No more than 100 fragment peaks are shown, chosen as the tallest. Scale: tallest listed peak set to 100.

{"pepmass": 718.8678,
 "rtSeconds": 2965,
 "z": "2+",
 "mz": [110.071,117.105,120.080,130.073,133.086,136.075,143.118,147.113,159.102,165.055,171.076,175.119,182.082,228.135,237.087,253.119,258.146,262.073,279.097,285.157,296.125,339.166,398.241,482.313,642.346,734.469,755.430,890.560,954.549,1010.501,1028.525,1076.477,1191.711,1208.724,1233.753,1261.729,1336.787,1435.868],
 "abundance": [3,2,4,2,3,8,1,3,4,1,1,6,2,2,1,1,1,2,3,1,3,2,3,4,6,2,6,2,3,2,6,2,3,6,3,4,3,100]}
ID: KAEEALIESGLNY, 0.90
Modified residues: none; Chemical formula: C63H101N15O23; Theoretical neutral mass: 1435.7195 Da; Precursor mass error: +1.1 ppm; Matched intensity: 16%; Bonds covered: 5 of 12; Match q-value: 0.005; Specificity: one end was not made by the enzyme; Order not shown by the fragments: K1-L6, E8-G10
Peak assignments:
136.075	imm. Y
642.346	b6
1028.525	b10
755.430	b7
279.097	y2-NH3
296.125	y2
182.082	y1

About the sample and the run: Material from Arabidopsis thaliana was analysed. Conditions of this sample: extract: anti-GFP immunoprecipitation. Enzyme used for proteolysis: trypsin. Recorded on Orbitrap Exploris 480.